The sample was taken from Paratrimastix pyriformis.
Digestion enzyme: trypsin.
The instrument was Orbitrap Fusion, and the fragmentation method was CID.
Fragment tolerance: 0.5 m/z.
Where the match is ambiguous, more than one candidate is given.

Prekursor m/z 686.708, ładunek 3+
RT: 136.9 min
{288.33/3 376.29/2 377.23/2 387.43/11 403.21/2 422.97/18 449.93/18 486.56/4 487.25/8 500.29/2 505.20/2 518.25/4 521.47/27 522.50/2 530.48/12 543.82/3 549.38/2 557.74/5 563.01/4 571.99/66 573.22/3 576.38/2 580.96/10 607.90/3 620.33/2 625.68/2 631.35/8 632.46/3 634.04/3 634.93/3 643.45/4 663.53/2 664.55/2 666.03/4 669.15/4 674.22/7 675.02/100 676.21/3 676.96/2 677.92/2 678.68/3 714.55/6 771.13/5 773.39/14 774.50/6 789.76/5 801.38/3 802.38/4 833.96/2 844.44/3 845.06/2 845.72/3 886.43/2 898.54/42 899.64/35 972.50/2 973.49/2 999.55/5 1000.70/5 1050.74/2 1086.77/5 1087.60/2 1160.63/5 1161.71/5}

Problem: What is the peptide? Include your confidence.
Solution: {"(+229.16)-FPEAVAQSTPGILDDLR": "confident, 99%"}

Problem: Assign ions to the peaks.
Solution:
y2	288.33
y3	403.21
y4	518.25
y5	631.35
y7	801.38
y8	898.54
y8++	449.93
y9	999.55
y10++	543.82
y11++	607.90
y12++	643.45
b5	773.39
b5++	387.43
b6	844.44
b6++	422.97
b7	972.50
b8++	530.48
b9	1160.63
b9++	580.96
b12++	714.55
b13++	771.13
b8-H2O++	521.47
b9-H2O++	571.99
b10-H2O++	620.33
y5 M+1	632.46
b5 M+1	774.50

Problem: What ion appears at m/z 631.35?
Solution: The annotation at m/z 631.35 is y5, which stands for the last 5 residues (LDDLR), charge 1+.

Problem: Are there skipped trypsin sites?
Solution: None.

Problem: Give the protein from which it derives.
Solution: Tripartite motif-containing protein 10 (PAPYR_2098, A0ABQ8USV0), residues 138 to 154.